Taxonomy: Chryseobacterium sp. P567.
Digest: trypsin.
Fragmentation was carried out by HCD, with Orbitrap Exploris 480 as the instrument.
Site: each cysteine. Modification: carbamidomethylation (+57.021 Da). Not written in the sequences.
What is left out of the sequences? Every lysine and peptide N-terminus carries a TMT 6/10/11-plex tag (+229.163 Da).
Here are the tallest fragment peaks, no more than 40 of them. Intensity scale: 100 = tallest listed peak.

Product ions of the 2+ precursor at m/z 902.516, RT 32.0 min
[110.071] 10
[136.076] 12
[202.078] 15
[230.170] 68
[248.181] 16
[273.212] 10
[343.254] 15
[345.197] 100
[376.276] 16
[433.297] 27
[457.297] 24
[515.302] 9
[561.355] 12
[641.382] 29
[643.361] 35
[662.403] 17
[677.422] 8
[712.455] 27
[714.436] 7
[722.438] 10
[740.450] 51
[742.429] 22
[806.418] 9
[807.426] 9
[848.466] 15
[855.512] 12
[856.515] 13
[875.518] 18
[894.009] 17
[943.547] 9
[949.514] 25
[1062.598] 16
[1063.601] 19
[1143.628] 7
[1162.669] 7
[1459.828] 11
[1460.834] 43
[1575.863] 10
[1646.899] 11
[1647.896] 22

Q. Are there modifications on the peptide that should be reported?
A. Yes, the peptide has deamidation on N1.

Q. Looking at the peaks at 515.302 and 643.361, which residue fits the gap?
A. A gap of 128.059 fits glutamine (Q), residue mass 128.059.

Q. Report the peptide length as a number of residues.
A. The peptide has 14 residues.

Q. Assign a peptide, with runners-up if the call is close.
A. N[Deamidated]GLQVITGETGAGK
Assignment confidence: firm
Alternative assignments: n/a

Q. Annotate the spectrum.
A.
  376.276 y1 +K
  433.297 y2 +G
  561.355 y4 +GA
  662.403 y5 +T
  848.466 y7 +GE
  949.514 y8 +T
  1062.598 y9 +I
  1459.828 y13
  345.197 b1 +N[Deamidated]
  515.302 b3 +GL
  643.361 b4 +Q
  742.429 b5 +V
  855.512 b6 +I
  714.436 a5
  894.009 prec-NH3++
  230.170 tag ion
  856.515 b6 isotope
  1063.601 y9 isotope